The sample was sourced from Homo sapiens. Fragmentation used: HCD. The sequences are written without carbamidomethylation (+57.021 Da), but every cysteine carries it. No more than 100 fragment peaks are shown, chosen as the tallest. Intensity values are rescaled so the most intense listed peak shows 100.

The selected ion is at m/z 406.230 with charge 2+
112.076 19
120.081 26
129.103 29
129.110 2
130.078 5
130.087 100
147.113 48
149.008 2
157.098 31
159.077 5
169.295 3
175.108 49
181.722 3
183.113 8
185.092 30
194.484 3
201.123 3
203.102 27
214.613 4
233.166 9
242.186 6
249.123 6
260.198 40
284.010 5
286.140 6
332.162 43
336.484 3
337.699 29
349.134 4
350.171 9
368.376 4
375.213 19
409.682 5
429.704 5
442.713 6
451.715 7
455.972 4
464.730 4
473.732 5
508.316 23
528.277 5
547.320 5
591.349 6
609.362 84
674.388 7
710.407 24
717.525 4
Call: TTTTFLK (0.90)
Elemental formula: C37H62N8O12 | Calculated monoisotopic mass: 810.4487 Da | Source protein: Protein NDRG4 (NDRG4, Q9ULP0) | Observed mass: 810.445 Da | Residues the ladder does not order: T4-F5
Ions assigned: [(147.113, "y1"), (260.198, "y2"), (508.316, "y4"), (609.362, "y5"), (710.407, "y6"), (203.102, "b2"), (129.103, "y1-H2O"), (130.087, "y1-NH3"), (242.186, "y2-H2O"), (591.349, "y5-H2O"), (185.092, "b2-H2O"), (286.140, "b3-H2O"), (175.108, "a2"), (249.123, "int TF"), (332.162, "int TTF-H2O"), (350.171, "int TTF"), (120.081, "immonium F")]